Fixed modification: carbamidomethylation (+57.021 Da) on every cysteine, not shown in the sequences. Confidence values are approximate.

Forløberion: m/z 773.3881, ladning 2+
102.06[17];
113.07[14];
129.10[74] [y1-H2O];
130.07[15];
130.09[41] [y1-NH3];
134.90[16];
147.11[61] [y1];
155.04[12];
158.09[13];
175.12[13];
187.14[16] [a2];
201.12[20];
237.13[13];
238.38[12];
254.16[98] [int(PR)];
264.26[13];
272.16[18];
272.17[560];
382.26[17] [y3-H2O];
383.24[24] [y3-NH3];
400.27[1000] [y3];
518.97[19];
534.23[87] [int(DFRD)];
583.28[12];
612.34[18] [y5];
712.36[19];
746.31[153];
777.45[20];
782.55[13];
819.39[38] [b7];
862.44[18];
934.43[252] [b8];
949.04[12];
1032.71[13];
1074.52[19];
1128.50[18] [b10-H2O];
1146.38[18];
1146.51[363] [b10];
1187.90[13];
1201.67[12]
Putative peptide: LTADFRDDPDPRK
Probability correct: 0.90
PTMs: none
Calculated monoisotopic mass: 1544.7583 Da
Backbone bonds with an ion: 4 of 12
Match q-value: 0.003
From protein: Aspartate aminotransferase, cytoplasmic (Got1, P05201)
Organism: Mus musculus
Observed mass: 1544.762 Da
Residues the ladder does not order: L1-D7, P9-D10, P11-R12

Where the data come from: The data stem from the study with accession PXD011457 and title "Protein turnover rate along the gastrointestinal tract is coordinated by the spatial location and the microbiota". Taxonomy: Mus musculus. The study measures protein turnover and expression of intestinal epithelial cell proteins in mice by in vivo stable isotope labelling over time. Five intestinal segments are compared, and germ-free mice are compared with conventionally raised mice. The sample: treatment: germ-free. The enzyme used for digestion was trypsin. Which fragmentation method? HCD.